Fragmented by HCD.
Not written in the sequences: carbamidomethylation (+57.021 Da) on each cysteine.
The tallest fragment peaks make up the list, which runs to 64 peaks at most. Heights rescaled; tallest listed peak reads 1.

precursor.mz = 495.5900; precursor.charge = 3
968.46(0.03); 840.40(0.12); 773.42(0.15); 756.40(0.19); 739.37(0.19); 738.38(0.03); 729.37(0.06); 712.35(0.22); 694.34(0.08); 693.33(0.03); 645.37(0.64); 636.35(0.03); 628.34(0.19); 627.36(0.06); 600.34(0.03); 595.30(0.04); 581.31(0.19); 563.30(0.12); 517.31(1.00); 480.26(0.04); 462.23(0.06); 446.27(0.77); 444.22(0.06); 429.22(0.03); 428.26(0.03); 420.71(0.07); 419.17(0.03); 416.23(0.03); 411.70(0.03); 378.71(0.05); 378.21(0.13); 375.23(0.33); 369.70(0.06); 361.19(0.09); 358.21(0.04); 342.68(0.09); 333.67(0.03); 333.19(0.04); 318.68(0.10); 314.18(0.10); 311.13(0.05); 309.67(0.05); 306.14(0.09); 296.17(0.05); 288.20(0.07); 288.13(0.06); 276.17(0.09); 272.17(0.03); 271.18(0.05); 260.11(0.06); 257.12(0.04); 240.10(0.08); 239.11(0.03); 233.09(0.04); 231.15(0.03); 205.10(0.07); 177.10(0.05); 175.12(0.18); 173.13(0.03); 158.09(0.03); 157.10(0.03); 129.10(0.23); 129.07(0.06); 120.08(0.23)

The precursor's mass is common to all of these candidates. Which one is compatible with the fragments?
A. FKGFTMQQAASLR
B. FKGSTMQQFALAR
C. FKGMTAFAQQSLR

A
Matched b and y ions by option: 15 for A, 3 for B and 5 for C.

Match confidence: probable
Ion assignments: y1 = 175.12, y2 = 288.20, y3 = 375.23, y4 = 446.27, y5 = 517.31, y6 = 645.37, y7 = 773.42, b2 = 276.17, b3 = 333.19, b4 = 480.26, b5 = 581.31, b6 = 712.35, b7 = 840.40, b7++ = 420.71, b8 = 968.46, y1-NH3 = 158.09, y2-NH3 = 271.18, y3-NH3 = 358.21, y4-H2O = 428.26, y6-H2O = 627.36, y6-NH3 = 628.34, y6-H2O++ = 314.18, y7-NH3 = 756.40, y7-H2O++ = 378.21, y8-NH3++ = 444.22, b5-H2O = 563.30, b6-H2O = 694.34, b7-H2O++ = 411.70, int TM-CO = 205.10, int TM = 233.09, int QQ = 257.12, int MQ = 260.11, int GFT-H2O = 288.13, int GFT = 306.14, imm F = 120.08